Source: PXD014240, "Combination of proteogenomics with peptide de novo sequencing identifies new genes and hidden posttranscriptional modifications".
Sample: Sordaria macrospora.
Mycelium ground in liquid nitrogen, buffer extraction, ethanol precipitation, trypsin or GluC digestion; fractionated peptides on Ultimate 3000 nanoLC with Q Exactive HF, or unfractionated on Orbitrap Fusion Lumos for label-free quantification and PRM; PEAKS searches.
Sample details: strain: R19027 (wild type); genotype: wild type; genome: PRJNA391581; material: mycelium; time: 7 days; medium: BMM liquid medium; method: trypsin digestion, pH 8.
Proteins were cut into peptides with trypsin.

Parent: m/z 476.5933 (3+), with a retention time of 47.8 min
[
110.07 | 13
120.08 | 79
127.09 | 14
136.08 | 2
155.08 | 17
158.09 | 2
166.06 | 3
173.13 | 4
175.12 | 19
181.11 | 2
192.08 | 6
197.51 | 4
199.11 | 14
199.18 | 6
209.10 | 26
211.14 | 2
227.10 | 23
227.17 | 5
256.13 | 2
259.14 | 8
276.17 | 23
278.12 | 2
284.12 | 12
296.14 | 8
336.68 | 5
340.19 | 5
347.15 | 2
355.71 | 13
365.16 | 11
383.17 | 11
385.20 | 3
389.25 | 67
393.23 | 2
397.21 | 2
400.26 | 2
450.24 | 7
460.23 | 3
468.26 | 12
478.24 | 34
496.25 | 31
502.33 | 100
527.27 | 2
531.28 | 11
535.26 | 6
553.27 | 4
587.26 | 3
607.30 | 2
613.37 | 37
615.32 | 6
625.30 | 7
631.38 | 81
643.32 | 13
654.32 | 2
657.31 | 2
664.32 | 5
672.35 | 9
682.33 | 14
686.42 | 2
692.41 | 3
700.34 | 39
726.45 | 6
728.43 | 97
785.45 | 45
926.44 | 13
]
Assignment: AHSSLFGPEILTR (0.99)
Modifications: none; Calculated monoisotopic mass: 1426.7569 Da; Share of listed intensity explained: 91%; Backbone bonds with an ion: 11 of 12; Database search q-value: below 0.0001; Protein: Uncharacterized protein (SMACR_04622, A0A8S9A5V8); Protein positions: 307-319; Organism: Sordaria macrospora; Neutral mass: 1426.758 Da; Order not shown by the fragments: A1-H2
Explained peaks: immonium H (110.07), immonium F (120.08), int. GP-CO (127.09), int. GP (155.08), y1-NH3 (158.09), y1 (175.12), a2 (181.11), int. PE-CO (199.11), int. IL-CO (199.18), b2 (209.10), int. PE (227.10), int. IL (227.17), y2-NH3 (259.14), y2 (276.17), b3-H2O (278.12), int. GPE (284.12), b3 (296.14), int. PEI (340.19), y6-H2O++ (355.71), b4-H2O (365.16), b4 (383.17), y3 (389.25), y7++ (393.23), int. GPEI (397.21), a5 (468.26), b5-H2O (478.24), b5 (496.25), y4 (502.33), y5-H2O (613.37), a6 (615.32), b6-H2O (625.30), y5 (631.38), b6 (643.32), a7 (672.35), b7-H2O (682.33), b7 (700.34), y6 (728.43), y7 (785.45), b9 (926.44)